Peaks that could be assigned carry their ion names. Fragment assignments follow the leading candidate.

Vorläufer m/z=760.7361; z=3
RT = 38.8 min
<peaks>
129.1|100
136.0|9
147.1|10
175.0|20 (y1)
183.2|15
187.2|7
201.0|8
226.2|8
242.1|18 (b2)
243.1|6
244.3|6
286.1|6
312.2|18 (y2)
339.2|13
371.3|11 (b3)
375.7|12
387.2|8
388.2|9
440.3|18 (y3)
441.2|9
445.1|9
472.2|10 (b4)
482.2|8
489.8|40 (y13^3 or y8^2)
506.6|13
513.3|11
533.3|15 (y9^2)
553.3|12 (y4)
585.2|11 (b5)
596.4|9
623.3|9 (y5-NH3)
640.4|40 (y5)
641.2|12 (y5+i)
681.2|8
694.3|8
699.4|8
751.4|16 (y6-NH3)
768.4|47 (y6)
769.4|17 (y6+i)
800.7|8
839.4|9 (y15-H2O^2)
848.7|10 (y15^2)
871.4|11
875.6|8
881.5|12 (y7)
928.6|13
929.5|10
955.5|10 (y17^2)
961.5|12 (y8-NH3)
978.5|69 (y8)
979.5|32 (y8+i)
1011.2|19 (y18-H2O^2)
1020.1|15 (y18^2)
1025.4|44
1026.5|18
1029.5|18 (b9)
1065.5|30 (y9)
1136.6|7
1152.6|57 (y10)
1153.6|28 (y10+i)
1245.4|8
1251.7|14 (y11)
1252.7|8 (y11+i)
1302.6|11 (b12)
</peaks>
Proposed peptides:
* LKETIDNNTVSSPLQSLQHR | 99%
Chemical formula: C96H162N30O34
Calculated monoisotopic mass: 2279.1870 Da
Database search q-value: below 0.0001
Measured neutral mass: 2279.186 Da

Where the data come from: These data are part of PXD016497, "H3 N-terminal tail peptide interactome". Taxon: Xenopus laevis. Digestion enzyme: trypsin. How were the spectra acquired? On Orbitrap Fusion, using HCD. MS2 resolution: low (0.5 m/z tolerance).